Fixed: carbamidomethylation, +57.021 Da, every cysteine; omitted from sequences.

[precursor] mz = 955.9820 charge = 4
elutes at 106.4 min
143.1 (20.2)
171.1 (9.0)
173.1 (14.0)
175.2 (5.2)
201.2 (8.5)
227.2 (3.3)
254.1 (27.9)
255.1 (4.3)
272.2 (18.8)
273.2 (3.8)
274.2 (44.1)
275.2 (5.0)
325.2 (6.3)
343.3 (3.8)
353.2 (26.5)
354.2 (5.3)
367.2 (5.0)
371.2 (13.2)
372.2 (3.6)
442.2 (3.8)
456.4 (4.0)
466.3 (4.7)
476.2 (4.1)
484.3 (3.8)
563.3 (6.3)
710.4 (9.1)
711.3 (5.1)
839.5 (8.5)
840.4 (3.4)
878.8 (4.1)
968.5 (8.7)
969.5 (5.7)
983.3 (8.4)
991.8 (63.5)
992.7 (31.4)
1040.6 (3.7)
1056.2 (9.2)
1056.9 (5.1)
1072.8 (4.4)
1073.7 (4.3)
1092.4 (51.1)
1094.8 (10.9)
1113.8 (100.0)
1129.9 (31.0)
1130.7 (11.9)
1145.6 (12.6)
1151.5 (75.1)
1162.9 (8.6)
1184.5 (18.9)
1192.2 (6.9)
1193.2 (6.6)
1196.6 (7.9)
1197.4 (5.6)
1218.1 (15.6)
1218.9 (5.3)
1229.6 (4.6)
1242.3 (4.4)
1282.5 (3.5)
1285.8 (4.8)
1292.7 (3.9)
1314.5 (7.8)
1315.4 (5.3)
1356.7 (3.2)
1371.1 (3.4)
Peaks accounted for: 143.1 a2, 171.1 b2, 175.2 y1, 254.1 b3-H2O, 272.2 b3, 274.2 y2, 343.3 a4, 353.2 b4-H2O, 354.2 b4-H2O iso1, 371.2 b4, 456.4 a5, 466.3 b5-H2O, 476.2 y4, 484.3 b5, 563.3 y5, 710.4 y6, 711.3 y6 iso1, 839.5 y7, 840.4 y7 iso1, 968.5 y8, 969.5 y8 iso1, 991.8 y16 2+, 1056.2 y27 3+, 1192.2 y20 2+
Possible identities: {"GITVLGDRPPM(ox)VSVTNADPERIYELLEEFSSDVR": "very high, 99%"}
Formula: C166H266N44O57S
Calculated monoisotopic mass: 3819.8989 Da
Precursor error: -0.0 ppm
Intensity explained: 38%
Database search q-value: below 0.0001
Measured neutral mass: 3819.899 Da
Residues whose order the peaks leave open: G1-I2, G6-D7, R8-V14, T15-D18, P19-L26, S31-D32

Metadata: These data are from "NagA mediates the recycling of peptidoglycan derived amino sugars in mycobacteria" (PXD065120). The specimen is from Mycolicibacterium smegmatis. Proteolysis: trypsin. Instrument | Orbitrap Fusion. Low-resolution MS/MS; allow 0.5 m/z on fragment masses.